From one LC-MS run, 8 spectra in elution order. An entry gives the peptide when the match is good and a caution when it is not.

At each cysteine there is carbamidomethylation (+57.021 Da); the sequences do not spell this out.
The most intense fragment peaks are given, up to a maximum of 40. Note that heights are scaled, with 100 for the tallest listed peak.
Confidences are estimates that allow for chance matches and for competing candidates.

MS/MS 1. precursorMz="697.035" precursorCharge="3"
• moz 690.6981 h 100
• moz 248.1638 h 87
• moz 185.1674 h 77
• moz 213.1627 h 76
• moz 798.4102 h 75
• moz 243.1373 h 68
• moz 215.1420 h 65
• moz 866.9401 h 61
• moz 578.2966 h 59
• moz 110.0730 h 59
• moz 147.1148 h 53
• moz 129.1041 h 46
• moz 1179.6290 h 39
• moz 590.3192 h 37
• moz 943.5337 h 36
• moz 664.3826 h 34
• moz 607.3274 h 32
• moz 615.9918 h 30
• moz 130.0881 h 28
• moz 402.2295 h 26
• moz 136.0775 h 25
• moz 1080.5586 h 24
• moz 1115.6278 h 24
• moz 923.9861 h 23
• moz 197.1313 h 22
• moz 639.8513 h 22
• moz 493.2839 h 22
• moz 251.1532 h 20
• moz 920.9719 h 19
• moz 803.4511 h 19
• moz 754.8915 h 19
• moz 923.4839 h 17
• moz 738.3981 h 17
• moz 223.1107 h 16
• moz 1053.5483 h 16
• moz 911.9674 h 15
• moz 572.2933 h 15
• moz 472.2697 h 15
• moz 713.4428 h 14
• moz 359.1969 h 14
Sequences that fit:
  EIIHSTEYTAPVRVDETK picked at isotope +1 (90%)
Molecular formula: C91H146N24O32
Residues the ladder does not order: E1-I2, T6-E7, T9-A10, P11-E16
Fragment annotation:
• moz 690.6981 h 100 assignment parent-H2O+++
• moz 248.1638 h 87 assignment y(2)
• moz 185.1674 h 77 assignment unassigned
• moz 213.1627 h 76 assignment unassigned
• moz 798.4102 h 75 assignment y(14)++
• moz 243.1373 h 68 assignment b(2)
• moz 215.1420 h 65 assignment a(2)
• moz 866.9401 h 61 assignment y(15)++
• moz 578.2966 h 59 assignment y(15)+++
• moz 110.0730 h 59 assignment H immonium
• moz 147.1148 h 53 assignment y(1)
• moz 129.1041 h 46 assignment y(1)-H2O
• moz 1179.6290 h 39 assignment unassigned
• moz 590.3192 h 37 assignment unassigned
• moz 943.5337 h 36 assignment y(8)
• moz 664.3826 h 34 assignment unassigned
• moz 607.3274 h 32 assignment unassigned
• moz 615.9918 h 30 assignment y(16)+++
• moz 130.0881 h 28 assignment y(1)-NH3
• moz 402.2295 h 26 assignment unassigned
• moz 136.0775 h 25 assignment Y immonium
• moz 1080.5586 h 24 assignment unassigned
• moz 1115.6278 h 24 assignment y(10)
• moz 923.9861 h 23 assignment y(16)++ 13C
• moz 197.1313 h 22 assignment internal PV
• moz 639.8513 h 22 assignment y(11)++
• moz 493.2839 h 22 assignment b(4)
• moz 251.1532 h 20 assignment internal IH
• moz 920.9719 h 19 assignment b(16)++
• moz 803.4511 h 19 assignment unassigned
• moz 754.8915 h 19 assignment y(13)++
• moz 923.4839 h 17 assignment y(16)++
• moz 738.3981 h 17 assignment unassigned
• moz 223.1107 h 16 assignment unassigned
• moz 1053.5483 h 16 assignment unassigned
• moz 911.9674 h 15 assignment b(16)-H2O++
• moz 572.2933 h 15 assignment unassigned
• moz 472.2697 h 15 assignment y(8)++
• moz 713.4428 h 14 assignment unassigned
• moz 359.1969 h 14 assignment y(3)-H2O

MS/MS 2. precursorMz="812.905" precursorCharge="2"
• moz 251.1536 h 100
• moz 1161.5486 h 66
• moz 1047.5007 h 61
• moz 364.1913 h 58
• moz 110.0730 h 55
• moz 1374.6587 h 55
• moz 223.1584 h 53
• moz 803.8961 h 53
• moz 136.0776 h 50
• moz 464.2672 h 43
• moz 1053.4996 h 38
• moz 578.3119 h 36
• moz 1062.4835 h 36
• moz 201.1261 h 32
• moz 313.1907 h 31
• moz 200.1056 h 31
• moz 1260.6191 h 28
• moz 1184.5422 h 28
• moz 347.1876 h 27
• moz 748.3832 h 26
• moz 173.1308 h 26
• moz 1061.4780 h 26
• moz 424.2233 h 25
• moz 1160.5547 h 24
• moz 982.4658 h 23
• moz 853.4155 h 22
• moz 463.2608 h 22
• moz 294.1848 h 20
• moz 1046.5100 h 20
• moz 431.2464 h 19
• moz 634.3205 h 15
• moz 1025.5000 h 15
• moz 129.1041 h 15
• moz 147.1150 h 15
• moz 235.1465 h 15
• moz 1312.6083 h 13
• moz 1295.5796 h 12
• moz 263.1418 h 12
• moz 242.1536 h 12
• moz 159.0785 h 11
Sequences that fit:
  HLNVNPSN[+0.9840]SSWVNR (80%)
  none of these (20%)
Fragment annotation:
• moz 251.1536 h 100 assignment b(2)
• moz 1161.5486 h 66 assignment y(10)
• moz 1047.5007 h 61 assignment y(9)
• moz 364.1913 h 58 assignment unassigned
• moz 110.0730 h 55 assignment H immonium
• moz 1374.6587 h 55 assignment y(12)
• moz 223.1584 h 53 assignment a(2)
• moz 803.8961 h 53 assignment parent-H2O++
• moz 136.0776 h 50 assignment unassigned
• moz 464.2672 h 43 assignment b(4)
• moz 1053.4996 h 38 assignment unassigned
• moz 578.3119 h 36 assignment b(5)
• moz 1062.4835 h 36 assignment unassigned
• moz 201.1261 h 32 assignment unassigned
• moz 313.1907 h 31 assignment unassigned
• moz 200.1056 h 31 assignment unassigned
• moz 1260.6191 h 28 assignment y(11)
• moz 1184.5422 h 28 assignment unassigned
• moz 347.1876 h 27 assignment b(3)-H2O
• moz 748.3832 h 26 assignment y(6)
• moz 173.1308 h 26 assignment unassigned
• moz 1061.4780 h 26 assignment unassigned
• moz 424.2233 h 25 assignment unassigned
• moz 1160.5547 h 24 assignment unassigned
• moz 982.4658 h 23 assignment unassigned
• moz 853.4155 h 22 assignment unassigned
• moz 463.2608 h 22 assignment unassigned
• moz 294.1848 h 20 assignment unassigned
• moz 1046.5100 h 20 assignment unassigned
• moz 431.2464 h 19 assignment unassigned
• moz 634.3205 h 15 assignment unassigned
• moz 1025.5000 h 15 assignment unassigned
• moz 129.1041 h 15 assignment unassigned
• moz 147.1150 h 15 assignment unassigned
• moz 235.1465 h 15 assignment unassigned
• moz 1312.6083 h 13 assignment unassigned
• moz 1295.5796 h 12 assignment unassigned
• moz 263.1418 h 12 assignment unassigned
• moz 242.1536 h 12 assignment unassigned
• moz 159.0785 h 11 assignment unassigned

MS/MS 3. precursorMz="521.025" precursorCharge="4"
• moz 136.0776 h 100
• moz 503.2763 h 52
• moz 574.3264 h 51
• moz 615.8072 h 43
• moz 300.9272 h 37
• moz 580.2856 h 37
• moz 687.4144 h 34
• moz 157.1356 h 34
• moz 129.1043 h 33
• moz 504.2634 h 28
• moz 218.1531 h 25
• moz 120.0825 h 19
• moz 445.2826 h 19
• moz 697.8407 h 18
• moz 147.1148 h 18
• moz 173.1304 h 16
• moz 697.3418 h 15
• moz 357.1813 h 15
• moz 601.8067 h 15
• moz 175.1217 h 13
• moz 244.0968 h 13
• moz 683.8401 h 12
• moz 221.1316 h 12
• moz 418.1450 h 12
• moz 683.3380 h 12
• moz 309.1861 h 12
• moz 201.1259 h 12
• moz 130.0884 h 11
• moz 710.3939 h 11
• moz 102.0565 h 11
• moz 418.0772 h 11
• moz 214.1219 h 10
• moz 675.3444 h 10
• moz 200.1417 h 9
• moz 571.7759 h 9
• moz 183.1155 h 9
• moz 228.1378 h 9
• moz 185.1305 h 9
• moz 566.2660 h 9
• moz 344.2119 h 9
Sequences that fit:
  VNDTLGHHIGDAYLENIAK picked at isotope +1 (90%)
Molecular formula: C91H142N26O30
Residues the ladder does not order: V1-N2, D3-D11, N16-I17
Fragment annotation:
• moz 136.0776 h 100 assignment Y immonium
• moz 503.2763 h 52 assignment unassigned
• moz 574.3264 h 51 assignment y(5)
• moz 615.8072 h 43 assignment b(12)++
• moz 300.9272 h 37 assignment unassigned
• moz 580.2856 h 37 assignment b(11)++
• moz 687.4144 h 34 assignment y(6)
• moz 157.1356 h 34 assignment internal IA-CO
• moz 129.1043 h 33 assignment y(1)-H2O
• moz 504.2634 h 28 assignment unassigned
• moz 218.1531 h 25 assignment y(2)
• moz 120.0825 h 19 assignment unassigned
• moz 445.2826 h 19 assignment y(4)
• moz 697.8407 h 18 assignment b(13)++ 13C
• moz 147.1148 h 18 assignment y(1)
• moz 173.1304 h 16 assignment unassigned
• moz 697.3418 h 15 assignment b(13)++
• moz 357.1813 h 15 assignment internal LEN
• moz 601.8067 h 15 assignment unassigned
• moz 175.1217 h 13 assignment unassigned
• moz 244.0968 h 13 assignment internal EN
• moz 683.8401 h 12 assignment unassigned
• moz 221.1316 h 12 assignment unassigned
• moz 418.1450 h 12 assignment unassigned
• moz 683.3380 h 12 assignment unassigned
• moz 309.1861 h 12 assignment unassigned
• moz 201.1259 h 12 assignment y(2)-NH3
• moz 130.0884 h 11 assignment y(1)-NH3
• moz 710.3939 h 11 assignment unassigned
• moz 102.0565 h 11 assignment E immonium
• moz 418.0772 h 11 assignment unassigned
• moz 214.1219 h 10 assignment b(2)
• moz 675.3444 h 10 assignment unassigned
• moz 200.1417 h 9 assignment y(2)-H2O
• moz 571.7759 h 9 assignment b(11)-NH3++
• moz 183.1155 h 9 assignment unassigned
• moz 228.1378 h 9 assignment internal NI
• moz 185.1305 h 9 assignment internal IA
• moz 566.2660 h 9 assignment unassigned
• moz 344.2119 h 9 assignment y(6)++

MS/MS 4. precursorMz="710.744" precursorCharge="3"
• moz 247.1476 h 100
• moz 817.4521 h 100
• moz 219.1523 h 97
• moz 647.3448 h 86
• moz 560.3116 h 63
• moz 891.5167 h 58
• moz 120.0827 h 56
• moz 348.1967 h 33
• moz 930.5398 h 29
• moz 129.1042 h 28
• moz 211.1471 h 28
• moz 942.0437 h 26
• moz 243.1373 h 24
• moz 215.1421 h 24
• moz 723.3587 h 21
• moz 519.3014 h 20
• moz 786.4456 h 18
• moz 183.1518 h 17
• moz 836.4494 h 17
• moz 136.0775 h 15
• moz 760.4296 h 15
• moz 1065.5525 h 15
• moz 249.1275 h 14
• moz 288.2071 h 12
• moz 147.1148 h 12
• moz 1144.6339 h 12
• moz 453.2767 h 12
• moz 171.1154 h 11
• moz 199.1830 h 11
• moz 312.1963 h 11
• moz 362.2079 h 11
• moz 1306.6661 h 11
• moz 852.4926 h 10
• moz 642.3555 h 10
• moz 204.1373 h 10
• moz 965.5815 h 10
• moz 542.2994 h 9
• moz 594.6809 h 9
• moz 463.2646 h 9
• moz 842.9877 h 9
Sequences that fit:
  VFTPLIEGKDVIGISPTGTGK picked at isotope +1 (99%)
Molecular formula: C97H161N23O30
Residues the ladder does not order: V1-F2, I6-K9, D10-V11, P16-T17, G18-T19
Fragment annotation:
• moz 247.1476 h 100 assignment b(2)
• moz 817.4521 h 100 assignment y(9)
• moz 219.1523 h 97 assignment a(2)
• moz 647.3448 h 86 assignment y(7)
• moz 560.3116 h 63 assignment y(6)
• moz 891.5167 h 58 assignment y(18)++
• moz 120.0827 h 56 assignment F immonium
• moz 348.1967 h 33 assignment b(3)
• moz 930.5398 h 29 assignment y(10)
• moz 129.1042 h 28 assignment y(1)-H2O
• moz 211.1471 h 28 assignment internal PL
• moz 942.0437 h 26 assignment y(19)++
• moz 243.1373 h 24 assignment internal IE
• moz 215.1421 h 24 assignment internal IE-CO
• moz 723.3587 h 21 assignment unassigned
• moz 519.3014 h 20 assignment unassigned
• moz 786.4456 h 18 assignment y(16)++
• moz 183.1518 h 17 assignment internal PL-CO
• moz 836.4494 h 17 assignment unassigned
• moz 136.0775 h 15 assignment unassigned
• moz 760.4296 h 15 assignment y(8)
• moz 1065.5525 h 15 assignment unassigned
• moz 249.1275 h 14 assignment internal FT
• moz 288.2071 h 12 assignment unassigned
• moz 147.1148 h 12 assignment y(1)
• moz 1144.6339 h 12 assignment y(12)
• moz 453.2767 h 12 assignment internal PLIE
• moz 171.1154 h 11 assignment internal IG
• moz 199.1830 h 11 assignment unassigned
• moz 312.1963 h 11 assignment internal TPL
• moz 362.2079 h 11 assignment y(4)
• moz 1306.6661 h 11 assignment unassigned
• moz 852.4926 h 10 assignment unassigned
• moz 642.3555 h 10 assignment unassigned
• moz 204.1373 h 10 assignment y(2)
• moz 965.5815 h 10 assignment unassigned
• moz 542.2994 h 9 assignment y(6)-H2O
• moz 594.6809 h 9 assignment y(18)+++
• moz 463.2646 h 9 assignment unassigned
• moz 842.9877 h 9 assignment y(17)++

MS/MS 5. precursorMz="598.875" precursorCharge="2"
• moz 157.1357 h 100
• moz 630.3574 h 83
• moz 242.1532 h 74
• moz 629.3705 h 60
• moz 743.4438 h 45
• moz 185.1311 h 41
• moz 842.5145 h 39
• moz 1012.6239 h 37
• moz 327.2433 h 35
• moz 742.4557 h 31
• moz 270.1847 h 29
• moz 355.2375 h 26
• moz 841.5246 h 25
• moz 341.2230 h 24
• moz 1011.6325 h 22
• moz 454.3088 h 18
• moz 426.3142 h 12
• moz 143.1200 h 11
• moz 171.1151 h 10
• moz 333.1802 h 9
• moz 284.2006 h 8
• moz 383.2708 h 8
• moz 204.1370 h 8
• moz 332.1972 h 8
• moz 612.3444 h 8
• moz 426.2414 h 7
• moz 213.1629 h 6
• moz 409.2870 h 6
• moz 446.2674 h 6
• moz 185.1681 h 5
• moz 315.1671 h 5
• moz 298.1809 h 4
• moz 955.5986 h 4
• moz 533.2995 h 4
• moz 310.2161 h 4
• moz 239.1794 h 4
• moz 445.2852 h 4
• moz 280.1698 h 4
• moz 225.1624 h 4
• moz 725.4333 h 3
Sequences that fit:
  AIGLVLPSLQ[+0.9840]GK (95%)
Molecular formula: C55H97N13O16
Residues the ladder does not order: A1-I2, G11-K12
Fragment annotation:
• moz 157.1357 h 100 assignment a(2)
• moz 630.3574 h 83 assignment y(6)
• moz 242.1532 h 74 assignment b(3)
• moz 629.3705 h 60 assignment unassigned
• moz 743.4438 h 45 assignment y(7)
• moz 185.1311 h 41 assignment b(2)
• moz 842.5145 h 39 assignment y(8)
• moz 1012.6239 h 37 assignment y(10)
• moz 327.2433 h 35 assignment a(4)
• moz 742.4557 h 31 assignment unassigned
• moz 270.1847 h 29 assignment internal GLV
• moz 355.2375 h 26 assignment b(4)
• moz 841.5246 h 25 assignment unassigned
• moz 341.2230 h 24 assignment unassigned
• moz 1011.6325 h 22 assignment unassigned
• moz 454.3088 h 18 assignment b(5)
• moz 426.3142 h 12 assignment a(5)
• moz 143.1200 h 11 assignment internal IG-CO
• moz 171.1151 h 10 assignment internal IG
• moz 333.1802 h 9 assignment y(3)
• moz 284.2006 h 8 assignment internal IGL
• moz 383.2708 h 8 assignment internal IGLV
• moz 204.1370 h 8 assignment y(2)
• moz 332.1972 h 8 assignment unassigned
• moz 612.3444 h 8 assignment y(6)-H2O
• moz 426.2414 h 7 assignment unassigned
• moz 213.1629 h 6 assignment internal LV
• moz 409.2870 h 6 assignment unassigned
• moz 446.2674 h 6 assignment y(4)
• moz 185.1681 h 5 assignment internal LV-CO
• moz 315.1671 h 5 assignment unassigned
• moz 298.1809 h 4 assignment internal LPS
• moz 955.5986 h 4 assignment y(9)
• moz 533.2995 h 4 assignment y(5)
• moz 310.2161 h 4 assignment internal VLP
• moz 239.1794 h 4 assignment unassigned
• moz 445.2852 h 4 assignment unassigned
• moz 280.1698 h 4 assignment internal LPS-H2O
• moz 225.1624 h 4 assignment unassigned
• moz 725.4333 h 3 assignment y(7)-H2O

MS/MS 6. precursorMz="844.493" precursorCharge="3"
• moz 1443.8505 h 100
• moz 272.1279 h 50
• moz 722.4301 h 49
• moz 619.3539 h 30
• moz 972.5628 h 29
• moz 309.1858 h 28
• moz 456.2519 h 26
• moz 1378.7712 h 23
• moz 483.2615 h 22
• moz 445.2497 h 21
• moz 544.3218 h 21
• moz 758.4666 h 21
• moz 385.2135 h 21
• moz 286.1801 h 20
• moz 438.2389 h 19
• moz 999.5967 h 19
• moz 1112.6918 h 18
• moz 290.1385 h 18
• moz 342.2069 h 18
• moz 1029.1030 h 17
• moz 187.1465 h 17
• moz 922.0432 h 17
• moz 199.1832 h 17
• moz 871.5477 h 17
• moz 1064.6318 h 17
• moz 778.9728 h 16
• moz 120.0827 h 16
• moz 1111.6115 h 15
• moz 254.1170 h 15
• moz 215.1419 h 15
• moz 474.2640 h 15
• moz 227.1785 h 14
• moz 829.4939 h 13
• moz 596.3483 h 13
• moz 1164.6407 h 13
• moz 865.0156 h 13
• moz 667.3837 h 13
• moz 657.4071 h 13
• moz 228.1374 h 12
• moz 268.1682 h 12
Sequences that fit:
  TSTLALTNATLPYALQIANQGIKK picked at isotope +1 (99%)
Molecular formula: C113H192N30O35
Residues the ladder does not order: T1-T3, P12-A14, L15-Q16, A18-K24
Fragment annotation:
• moz 1443.8505 h 100 assignment y(13)
• moz 272.1279 h 50 assignment b(3)-H2O
• moz 722.4301 h 49 assignment y(13)++
• moz 619.3539 h 30 assignment unassigned
• moz 972.5628 h 29 assignment y(18)++
• moz 309.1858 h 28 assignment unassigned
• moz 456.2519 h 26 assignment b(5)-H2O
• moz 1378.7712 h 23 assignment unassigned
• moz 483.2615 h 22 assignment unassigned
• moz 445.2497 h 21 assignment internal LPYA
• moz 544.3218 h 21 assignment unassigned
• moz 758.4666 h 21 assignment y(7)
• moz 385.2135 h 21 assignment b(4)-H2O
• moz 286.1801 h 20 assignment internal TLA
• moz 438.2389 h 19 assignment unassigned
• moz 999.5967 h 19 assignment unassigned
• moz 1112.6918 h 18 assignment y(10)
• moz 290.1385 h 18 assignment b(3)
• moz 342.2069 h 18 assignment unassigned
• moz 1029.1030 h 17 assignment y(19)++
• moz 187.1465 h 17 assignment internal TL-CO
• moz 922.0432 h 17 assignment y(17)++
• moz 199.1832 h 17 assignment unassigned
• moz 871.5477 h 17 assignment y(8)
• moz 1064.6318 h 17 assignment y(20)++
• moz 778.9728 h 16 assignment y(14)++
• moz 120.0827 h 16 assignment unassigned
• moz 1111.6115 h 15 assignment unassigned
• moz 254.1170 h 15 assignment unassigned
• moz 215.1419 h 15 assignment internal TL
• moz 474.2640 h 15 assignment b(5)
• moz 227.1785 h 14 assignment unassigned
• moz 829.4939 h 13 assignment y(15)++
• moz 596.3483 h 13 assignment unassigned
• moz 1164.6407 h 13 assignment unassigned
• moz 865.0156 h 13 assignment y(16)++
• moz 667.3837 h 13 assignment unassigned
• moz 657.4071 h 13 assignment unassigned
• moz 228.1374 h 12 assignment unassigned
• moz 268.1682 h 12 assignment internal TLA-H2O

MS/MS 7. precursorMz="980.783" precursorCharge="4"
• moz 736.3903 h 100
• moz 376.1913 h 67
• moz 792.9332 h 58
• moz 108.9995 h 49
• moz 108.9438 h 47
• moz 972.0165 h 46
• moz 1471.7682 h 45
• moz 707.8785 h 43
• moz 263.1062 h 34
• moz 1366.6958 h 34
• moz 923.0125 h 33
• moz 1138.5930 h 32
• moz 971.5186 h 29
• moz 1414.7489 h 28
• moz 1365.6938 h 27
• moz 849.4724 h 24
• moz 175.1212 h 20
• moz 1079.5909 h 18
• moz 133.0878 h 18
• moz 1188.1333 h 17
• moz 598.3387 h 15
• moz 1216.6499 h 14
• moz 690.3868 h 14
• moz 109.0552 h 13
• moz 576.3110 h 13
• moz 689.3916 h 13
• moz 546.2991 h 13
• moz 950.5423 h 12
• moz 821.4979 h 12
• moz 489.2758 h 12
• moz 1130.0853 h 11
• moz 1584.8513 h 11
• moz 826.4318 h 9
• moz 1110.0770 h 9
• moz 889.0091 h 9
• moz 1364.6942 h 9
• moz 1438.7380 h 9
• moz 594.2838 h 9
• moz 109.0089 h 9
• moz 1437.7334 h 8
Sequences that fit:
  ALIDYLLAN[+0.9840]GTQGLVVGGTTGESPTLTHDEKLTLYQK picked at isotope +2 (40%)
  ALIDYLLANGTQGLVVGGTTGESPTLTHDEKLTLYQK picked at isotope +3 (15%)
  none of these (45%)
The extra dalton could be deamidation or an isotope peak.
Fragment annotation (first sequence):
• moz 736.3903 h 100 assignment y(12)-NH3++
• moz 376.1913 h 67 assignment unassigned
• moz 792.9332 h 58 assignment unassigned
• moz 108.9995 h 49 assignment unassigned
• moz 108.9438 h 47 assignment unassigned
• moz 972.0165 h 46 assignment unassigned
• moz 1471.7682 h 45 assignment y(12)-NH3
• moz 707.8785 h 43 assignment unassigned
• moz 263.1062 h 34 assignment unassigned
• moz 1366.6958 h 34 assignment unassigned
• moz 923.0125 h 33 assignment unassigned
• moz 1138.5930 h 32 assignment y(21)++
• moz 971.5186 h 29 assignment b(9)-NH3
• moz 1414.7489 h 28 assignment unassigned
• moz 1365.6938 h 27 assignment unassigned
• moz 849.4724 h 24 assignment unassigned
• moz 175.1212 h 20 assignment unassigned
• moz 1079.5909 h 18 assignment unassigned
• moz 133.0878 h 18 assignment unassigned
• moz 1188.1333 h 17 assignment unassigned
• moz 598.3387 h 15 assignment unassigned
• moz 1216.6499 h 14 assignment unassigned
• moz 690.3868 h 14 assignment unassigned
• moz 109.0552 h 13 assignment unassigned
• moz 576.3110 h 13 assignment b(5)
• moz 689.3916 h 13 assignment b(6)
• moz 546.2991 h 13 assignment unassigned
• moz 950.5423 h 12 assignment unassigned
• moz 821.4979 h 12 assignment unassigned
• moz 489.2758 h 12 assignment unassigned
• moz 1130.0853 h 11 assignment unassigned
• moz 1584.8513 h 11 assignment unassigned
• moz 826.4318 h 9 assignment unassigned
• moz 1110.0770 h 9 assignment y(20)++
• moz 889.0091 h 9 assignment unassigned
• moz 1364.6942 h 9 assignment unassigned
• moz 1438.7380 h 9 assignment unassigned
• moz 594.2838 h 9 assignment unassigned
• moz 109.0089 h 9 assignment unassigned
• moz 1437.7334 h 8 assignment unassigned

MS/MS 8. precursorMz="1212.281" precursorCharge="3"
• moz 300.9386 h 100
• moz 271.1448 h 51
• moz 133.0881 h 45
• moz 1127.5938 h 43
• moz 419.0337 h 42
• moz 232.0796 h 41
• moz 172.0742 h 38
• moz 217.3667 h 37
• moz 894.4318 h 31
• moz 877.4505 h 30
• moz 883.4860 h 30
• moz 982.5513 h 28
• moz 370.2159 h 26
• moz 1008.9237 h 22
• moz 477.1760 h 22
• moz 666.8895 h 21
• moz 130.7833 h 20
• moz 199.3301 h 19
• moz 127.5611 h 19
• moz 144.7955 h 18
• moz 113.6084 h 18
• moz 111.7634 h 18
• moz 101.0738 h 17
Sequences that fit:
  GNVVETFEQFIDPGHPLSQTTINLTGITDDM[+15.9949]VK picked at isotope +2 (30%)
  GNVVETFEQFIDPGHPLSQTTIN[+0.9840]LTGITDDM[+15.9949]VK picked at isotope +1 (10%)
  none of these (60%)
The extra dalton could be deamidation or an isotope peak.
Fragment annotation (first sequence):
• moz 300.9386 h 100 assignment unassigned
• moz 271.1448 h 51 assignment b(3)
• moz 133.0881 h 45 assignment unassigned
• moz 1127.5938 h 43 assignment y(21)++
• moz 419.0337 h 42 assignment unassigned
• moz 232.0796 h 41 assignment unassigned
• moz 172.0742 h 38 assignment b(2)
• moz 217.3667 h 37 assignment unassigned
• moz 894.4318 h 31 assignment y(8)
• moz 877.4505 h 30 assignment unassigned
• moz 883.4860 h 30 assignment unassigned
• moz 982.5513 h 28 assignment unassigned
• moz 370.2159 h 26 assignment unassigned
• moz 1008.9237 h 22 assignment unassigned
• moz 477.1760 h 22 assignment unassigned
• moz 666.8895 h 21 assignment unassigned
• moz 130.7833 h 20 assignment unassigned
• moz 199.3301 h 19 assignment unassigned
• moz 127.5611 h 19 assignment unassigned
• moz 144.7955 h 18 assignment unassigned
• moz 113.6084 h 18 assignment unassigned
• moz 111.7634 h 18 assignment unassigned
• moz 101.0738 h 17 assignment unassigned

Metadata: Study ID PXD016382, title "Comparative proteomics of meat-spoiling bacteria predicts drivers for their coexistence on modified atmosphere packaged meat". Recorded for this sample: material: bacterial cells; medium: meat simulation medium; time: exponential growth phase. Digestion: trypsin. Recorded with HCD fragmentation (instrument: Q Exactive HF-X).